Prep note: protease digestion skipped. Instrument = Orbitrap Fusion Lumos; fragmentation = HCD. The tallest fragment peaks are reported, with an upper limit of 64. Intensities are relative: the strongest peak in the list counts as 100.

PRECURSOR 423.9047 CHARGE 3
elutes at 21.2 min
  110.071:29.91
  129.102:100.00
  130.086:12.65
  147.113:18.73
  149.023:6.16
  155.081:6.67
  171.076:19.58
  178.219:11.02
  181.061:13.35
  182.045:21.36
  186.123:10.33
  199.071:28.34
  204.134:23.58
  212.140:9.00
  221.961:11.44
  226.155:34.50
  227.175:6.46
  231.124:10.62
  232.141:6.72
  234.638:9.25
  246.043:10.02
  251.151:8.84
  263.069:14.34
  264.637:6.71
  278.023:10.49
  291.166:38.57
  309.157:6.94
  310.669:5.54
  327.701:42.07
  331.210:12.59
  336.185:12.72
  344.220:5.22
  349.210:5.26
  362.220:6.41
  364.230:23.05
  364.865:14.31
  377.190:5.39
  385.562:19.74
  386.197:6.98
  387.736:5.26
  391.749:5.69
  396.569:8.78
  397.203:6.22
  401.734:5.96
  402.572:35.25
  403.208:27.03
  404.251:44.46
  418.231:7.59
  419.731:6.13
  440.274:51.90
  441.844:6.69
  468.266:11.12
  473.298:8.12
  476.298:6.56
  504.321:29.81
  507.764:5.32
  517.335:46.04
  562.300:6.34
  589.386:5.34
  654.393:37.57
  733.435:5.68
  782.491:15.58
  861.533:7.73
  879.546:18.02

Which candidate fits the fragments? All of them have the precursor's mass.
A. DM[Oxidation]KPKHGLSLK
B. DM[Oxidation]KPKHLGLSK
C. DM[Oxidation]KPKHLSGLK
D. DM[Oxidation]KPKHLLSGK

D, which is DM[Oxidation]KPKHLLSGK.

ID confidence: very high
Assignments:
  110.071 immonium H
  129.102 y1-18
  130.086 y1-17
  147.113 y1
  186.123 y2-18
  199.071 b2-64
  204.134 y2
  226.155 KP internal
  227.175 LL internal
  251.151 HL internal
  263.069 b2
  291.166 y3
  327.701 y6(2+)
  377.190 b6(2+)
  385.562 y10(3+)
  391.749 y7(2+)
  402.572 precursor-64(3+)
  404.251 y4
  418.231 precursor-17(3+)
  440.274 y8(2+)
  476.298 PKHL internal
  504.321 y9(2+)
  517.335 y5
  562.300 b10(2+)
  589.386 PKHLL internal
  654.393 y6
  782.491 y7
  861.533 y8-18
  879.546 y8